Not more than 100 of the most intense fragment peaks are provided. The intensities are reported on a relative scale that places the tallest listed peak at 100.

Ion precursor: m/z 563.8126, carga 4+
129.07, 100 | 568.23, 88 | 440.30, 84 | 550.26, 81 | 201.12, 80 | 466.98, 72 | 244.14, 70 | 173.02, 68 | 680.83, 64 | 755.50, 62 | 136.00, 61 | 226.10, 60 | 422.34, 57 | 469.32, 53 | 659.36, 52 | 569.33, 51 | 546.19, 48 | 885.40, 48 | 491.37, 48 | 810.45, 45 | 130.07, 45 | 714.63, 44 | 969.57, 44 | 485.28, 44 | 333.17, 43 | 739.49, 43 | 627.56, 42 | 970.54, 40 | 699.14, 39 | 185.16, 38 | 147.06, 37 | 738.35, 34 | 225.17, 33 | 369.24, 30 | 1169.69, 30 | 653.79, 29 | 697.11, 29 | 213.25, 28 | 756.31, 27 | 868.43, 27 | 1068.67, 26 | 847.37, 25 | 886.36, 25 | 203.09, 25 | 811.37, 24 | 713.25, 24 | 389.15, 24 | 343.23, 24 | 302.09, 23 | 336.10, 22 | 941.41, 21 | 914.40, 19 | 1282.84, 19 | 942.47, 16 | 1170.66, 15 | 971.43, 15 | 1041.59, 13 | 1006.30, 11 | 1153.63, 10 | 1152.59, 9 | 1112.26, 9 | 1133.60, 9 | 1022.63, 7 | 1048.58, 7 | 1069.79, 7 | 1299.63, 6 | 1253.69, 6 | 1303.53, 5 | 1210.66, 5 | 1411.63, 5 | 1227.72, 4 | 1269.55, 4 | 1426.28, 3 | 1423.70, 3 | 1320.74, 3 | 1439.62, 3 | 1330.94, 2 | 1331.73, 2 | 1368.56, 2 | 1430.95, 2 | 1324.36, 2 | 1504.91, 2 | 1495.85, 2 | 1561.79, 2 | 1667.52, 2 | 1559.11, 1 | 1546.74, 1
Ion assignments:
m/z 147.06: y1
m/z 244.14: y2
m/z 469.32: y4
m/z 627.56: y6
m/z 755.50: y7
m/z 868.43: y8
m/z 969.57: y9
m/z 485.28: y9^2
m/z 1068.67: y10
m/z 1169.69: y11
m/z 713.25: y14^2
m/z 225.17: b2
m/z 568.23: b5
m/z 333.17: b6^2
m/z 885.40: b8
m/z 941.41: b18^2
m/z 129.07: y1-H2O
m/z 226.10: y2-H2O
m/z 1152.59: y11-NH3
m/z 550.26: b5-H2O
m/z 136.00: imm. Y
m/z 756.31: y7+i
m/z 886.36: b8+i
m/z 1069.79: y10+i
m/z 1170.66: y11+i
First choice: HSIETPYGVVTVTIQGTPKPK
Estimated confidence: 0.99
Mods: none
Elemental formula: C102H166N26O31
Calculated monoisotopic mass: 2251.2212 Da
Precursor mass error: +0.0 ppm
Backbone bonds with an ion: 15 of 20
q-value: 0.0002
Neutral mass: 2251.221 Da
Order not fixed by the main ion series: H1-S2, I3-T5, G16-T17

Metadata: Organism of origin: Xenopus laevis. Streptavidin beads carrying biotinylated H3.3 tail peptides incubated with interphase or mitotic egg extracts, washed, on-bead trypsin/LysC digestion, C18 StageTip desalting; RSLCnano nanoLC coupled to an Orbitrap Fusion Tribrid; Sequest HF search (Proteome Discoverer). Sample details: material: egg extract; extract: biotinylated H3.3 N-terminal tail peptide pull-down, streptavidin beads. Enzymatic digestion was performed using trypsin. Fragmentation was done with HCD. MS2 resolution: low (0.5 m/z tolerance).